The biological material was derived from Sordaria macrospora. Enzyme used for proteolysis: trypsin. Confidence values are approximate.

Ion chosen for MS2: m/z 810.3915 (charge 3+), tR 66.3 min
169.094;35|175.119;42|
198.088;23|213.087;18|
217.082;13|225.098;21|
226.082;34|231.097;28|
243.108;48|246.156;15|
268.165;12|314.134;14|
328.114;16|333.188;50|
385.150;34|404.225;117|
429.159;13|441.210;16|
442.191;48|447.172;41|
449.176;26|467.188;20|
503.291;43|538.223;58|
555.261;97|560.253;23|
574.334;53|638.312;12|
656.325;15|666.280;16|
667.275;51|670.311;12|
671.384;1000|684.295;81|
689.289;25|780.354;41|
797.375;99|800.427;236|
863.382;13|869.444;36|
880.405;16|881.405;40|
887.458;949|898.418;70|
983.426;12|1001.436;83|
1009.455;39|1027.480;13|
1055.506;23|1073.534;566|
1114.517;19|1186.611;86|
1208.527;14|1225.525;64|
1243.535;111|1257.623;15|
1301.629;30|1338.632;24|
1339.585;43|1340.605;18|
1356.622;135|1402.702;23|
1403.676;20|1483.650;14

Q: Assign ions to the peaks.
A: 175.119 -> y1 | 246.156 -> y2 | 333.188 -> y3 | 404.225 -> y4 | 503.291 -> y5 | 574.334 -> y6 | 671.384 -> y7 | 800.427 -> y8 | 887.458 -> y9 | 1073.534 -> y10 | 1186.611 -> y11 | 1301.629 -> y12 | 1402.702 -> y13 | 243.108 -> b2 | 555.261 -> b6 | 684.295 -> b7 | 797.375 -> b8 | 898.418 -> b9 | 1027.480 -> b10 | 1243.535 -> b12 | 1356.622 -> b13 | 869.444 -> y9-H2O | 1055.506 -> y10-H2O | 225.098 -> b2-H2O | 226.082 -> b2-NH3 | 467.188 -> b5-NH3 | 538.223 -> b6-NH3 | 666.280 -> b7-H2O | 667.275 -> b7-NH3 | 780.354 -> b8-NH3 | 880.405 -> b9-H2O | 881.405 -> b9-NH3 | 1009.455 -> b10-H2O | 1225.525 -> b12-H2O | 1338.632 -> b13-H2O | 1339.585 -> b13-NH3 | 213.087 -> int TE-H2O | 217.082 -> int TD | 231.097 -> int TE | 268.165 -> int PAV | 314.134 -> int SEP | 442.191 -> int PSGAE | 447.172 -> int TETD

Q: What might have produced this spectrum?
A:
  QNPSGAELTETDLWSEPAVASAR (99%)

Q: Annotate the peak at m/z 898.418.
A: The peak at m/z 898.418 is assigned to b9, which represents the first 9 residues (QNPSGAELT), charge 1+.

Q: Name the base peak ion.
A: The peak at m/z 671.384 is the ion y7, which here means the last 7 residues (PAVASAR), charge 1+.

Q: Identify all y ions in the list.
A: y1, y2, y3, y4, y5, y6, y7, y8, y9, y10, y11, y12 and y13.